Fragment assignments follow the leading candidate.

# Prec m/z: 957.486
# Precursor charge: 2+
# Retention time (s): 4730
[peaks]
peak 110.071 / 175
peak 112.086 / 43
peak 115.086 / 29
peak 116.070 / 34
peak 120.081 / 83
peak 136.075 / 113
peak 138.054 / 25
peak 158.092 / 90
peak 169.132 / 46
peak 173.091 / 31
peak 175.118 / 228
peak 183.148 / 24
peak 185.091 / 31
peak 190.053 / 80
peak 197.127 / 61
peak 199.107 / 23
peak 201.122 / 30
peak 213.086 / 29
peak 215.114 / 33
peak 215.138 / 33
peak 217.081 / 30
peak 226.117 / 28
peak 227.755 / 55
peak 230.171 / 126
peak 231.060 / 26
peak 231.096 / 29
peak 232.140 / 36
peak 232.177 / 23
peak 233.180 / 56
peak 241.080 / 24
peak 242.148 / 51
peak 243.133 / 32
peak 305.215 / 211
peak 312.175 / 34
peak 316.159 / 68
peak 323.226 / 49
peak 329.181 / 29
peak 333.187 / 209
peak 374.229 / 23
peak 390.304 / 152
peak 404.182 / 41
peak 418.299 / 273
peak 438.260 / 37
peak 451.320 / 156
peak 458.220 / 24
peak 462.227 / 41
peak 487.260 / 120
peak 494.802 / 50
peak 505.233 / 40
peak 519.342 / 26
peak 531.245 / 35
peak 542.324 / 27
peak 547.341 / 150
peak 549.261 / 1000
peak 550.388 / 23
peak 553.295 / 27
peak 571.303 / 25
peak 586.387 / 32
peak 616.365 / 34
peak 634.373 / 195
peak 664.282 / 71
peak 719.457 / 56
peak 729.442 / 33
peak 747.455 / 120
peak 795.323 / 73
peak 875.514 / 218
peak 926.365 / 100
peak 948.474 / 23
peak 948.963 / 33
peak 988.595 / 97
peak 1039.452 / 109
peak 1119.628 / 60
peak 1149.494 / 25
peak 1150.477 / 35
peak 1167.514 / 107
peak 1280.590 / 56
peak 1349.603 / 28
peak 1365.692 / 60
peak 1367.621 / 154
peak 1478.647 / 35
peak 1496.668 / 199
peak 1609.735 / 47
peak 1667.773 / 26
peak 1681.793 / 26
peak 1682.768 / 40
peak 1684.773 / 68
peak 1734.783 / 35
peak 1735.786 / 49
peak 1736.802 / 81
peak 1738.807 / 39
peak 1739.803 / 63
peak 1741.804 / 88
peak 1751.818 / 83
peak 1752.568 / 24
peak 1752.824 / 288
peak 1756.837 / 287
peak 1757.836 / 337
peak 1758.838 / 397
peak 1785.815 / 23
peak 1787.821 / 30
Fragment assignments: 175.118 (y1); 232.140 (y2); 333.187 (y3); 462.227 (y4); 549.261 (y5); 664.282 (y6); 795.323 (y7); 926.365 (y8); 1039.452 (y9); 1167.514 (y10); 1280.590 (y11); 1367.621 (y12); 1496.668 (y13); 418.299 (b1); 547.341 (b2); 634.373 (b3); 747.455 (b4); 875.514 (b5); 988.595 (b6); 1119.628 (b7); 1365.692 (b9); 158.092 (y1-NH3); 215.114 (y2-NH3); 316.159 (y3-NH3); 531.245 (y5-H2O); 1149.494 (y10-H2O); 1150.477 (y10-NH3); 1349.603 (y12-H2O); 1478.647 (y13-H2O); 616.365 (b3-H2O); 729.442 (b4-H2O); 390.304 (a1); 519.342 (a2); 719.457 (a4); 948.474 (precursor-H2O++); 948.963 (precursor-NH3++); 201.122 (int(SI)); 213.086 (int(ET-H2O)); 217.081 (int(ES)); 231.096 (int(ET)); 242.148 (int(IQ)); 329.181 (int(SIQ)); 458.220 (int(ESIQ)); 112.086 (imm(R-NH3)); 305.215 (whole tag)
Sequences that fit: {"(+304.21)-IESIQLMMDSETGR": "near certain"}
Modified residues: a TMTpro tag on the N-terminus
Calculated mass: 1912.9559 Da
Bonds covered: 13 of 13
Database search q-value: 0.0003
Neutral mass: 1912.957 Da

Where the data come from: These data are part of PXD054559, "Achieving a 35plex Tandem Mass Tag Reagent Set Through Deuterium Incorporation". The biological material was derived from Homo sapiens. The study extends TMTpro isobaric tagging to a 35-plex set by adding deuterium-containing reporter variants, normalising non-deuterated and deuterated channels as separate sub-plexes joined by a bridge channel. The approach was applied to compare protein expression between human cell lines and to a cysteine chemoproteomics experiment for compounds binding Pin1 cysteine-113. The sample: material: cells. Proteolytic enzyme: trypsin. These are HCD spectra.